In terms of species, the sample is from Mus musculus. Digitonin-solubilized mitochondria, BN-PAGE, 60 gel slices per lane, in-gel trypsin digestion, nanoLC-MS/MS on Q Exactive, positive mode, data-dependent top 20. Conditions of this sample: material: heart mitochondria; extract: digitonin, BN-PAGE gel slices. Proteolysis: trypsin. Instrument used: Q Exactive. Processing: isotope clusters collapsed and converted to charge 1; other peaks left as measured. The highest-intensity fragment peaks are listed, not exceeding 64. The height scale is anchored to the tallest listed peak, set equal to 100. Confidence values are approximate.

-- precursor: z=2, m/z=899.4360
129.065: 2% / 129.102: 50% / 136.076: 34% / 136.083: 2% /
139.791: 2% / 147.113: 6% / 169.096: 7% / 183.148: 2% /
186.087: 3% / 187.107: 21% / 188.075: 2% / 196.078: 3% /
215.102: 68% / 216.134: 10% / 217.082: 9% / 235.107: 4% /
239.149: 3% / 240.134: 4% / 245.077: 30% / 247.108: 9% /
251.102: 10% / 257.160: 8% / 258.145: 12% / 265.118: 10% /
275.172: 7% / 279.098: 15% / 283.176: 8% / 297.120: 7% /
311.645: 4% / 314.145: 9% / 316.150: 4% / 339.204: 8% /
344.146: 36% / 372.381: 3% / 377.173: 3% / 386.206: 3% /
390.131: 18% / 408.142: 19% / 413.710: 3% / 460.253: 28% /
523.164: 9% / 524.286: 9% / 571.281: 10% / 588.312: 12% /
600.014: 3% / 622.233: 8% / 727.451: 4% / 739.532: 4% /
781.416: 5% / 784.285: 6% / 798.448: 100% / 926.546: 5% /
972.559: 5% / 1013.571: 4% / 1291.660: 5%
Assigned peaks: 147.113 is y1 +K | 275.172 is y2 +Q | 460.253 is y4 +GQ | 588.312 is y5 +Q | 798.448 is y7 +PI | 926.546 is y8 +K | 1013.571 is y9 +S | 1291.660 is y11 +DY | 215.102 is b2 +VD | 344.146 is b3 +E | 622.233 is b5 +YD | 129.102 is y1-H2O | 257.160 is y2-H2O | 258.145 is y2-NH3 | 386.206 is y3-NH3 | 571.281 is y5-NH3 | 781.416 is y7-NH3 | 187.107 is a2 | 316.150 is a3 | 186.087 is internal QG | 216.134 is internal SK | 217.082 is internal DE-CO | 245.077 is internal DE | 251.102 is internal YS | 279.098 is internal YD | 314.145 is internal QGQ | 339.204 is internal PIQ | 390.131 is internal DEY-H2O | 408.142 is internal DEY | 523.164 is internal DEYD | 524.286 is internal PIQGQ | 136.076 is imm(Y)
Possible identities:
1. VDEYDYSKPIQGQQK (confidence 99%)
PTMs: none; Formula: C79H120N20O28; Error: -0.4 ppm; Bonds covered: 11 of 14; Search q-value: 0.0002; From protein: Succinate dehydrogenase [ubiquinone] flavoprotein subunit, mitochondrial (Sdha, Q8K2B3); Location: 601-615; Organism: Mus musculus; Order taken from the database: V1-D2, P9-I10, G12-Q13